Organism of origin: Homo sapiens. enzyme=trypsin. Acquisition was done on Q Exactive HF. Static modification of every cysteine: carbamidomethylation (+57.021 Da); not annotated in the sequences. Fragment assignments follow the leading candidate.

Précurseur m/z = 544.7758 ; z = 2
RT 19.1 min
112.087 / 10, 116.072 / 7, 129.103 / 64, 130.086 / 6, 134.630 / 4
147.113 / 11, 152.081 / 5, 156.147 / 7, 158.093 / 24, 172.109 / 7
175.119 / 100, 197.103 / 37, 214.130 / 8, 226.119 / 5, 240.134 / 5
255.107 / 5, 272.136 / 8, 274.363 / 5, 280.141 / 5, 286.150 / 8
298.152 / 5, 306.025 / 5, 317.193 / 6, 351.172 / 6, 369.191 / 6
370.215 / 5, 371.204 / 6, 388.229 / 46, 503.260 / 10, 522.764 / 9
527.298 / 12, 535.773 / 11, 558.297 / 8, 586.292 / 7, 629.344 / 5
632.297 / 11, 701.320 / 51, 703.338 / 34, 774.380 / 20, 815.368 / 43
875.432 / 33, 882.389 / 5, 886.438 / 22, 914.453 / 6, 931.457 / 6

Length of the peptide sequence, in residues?
It has 10 residues.

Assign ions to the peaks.
112.087,imm. R-NH3
158.093,y1-NH3
175.119,y1
197.103,b2-NH3
214.130,b2
298.152,b3-NH3
369.191,b4-NH3
371.204,y3-NH3
388.229,y3
503.260,y4
535.773,precursor-H2O^2
558.297,a6
586.292,b6
632.297,y5
701.320,b7
703.338,y6
774.380,y7
815.368,b8
875.432,y8

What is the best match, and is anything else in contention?
#1 GRTAAEDNVR (confident, 99%)

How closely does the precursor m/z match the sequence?
The m/z calculates to 544.7758, so the error is 0.0 ppm.

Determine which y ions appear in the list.
y1, y3, y4, y5, y6, y7 and y8.

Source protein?
FYVE and coiled-coil domain-containing protein 1 (FYCO1, Q9BQS8), residues 281 to 290.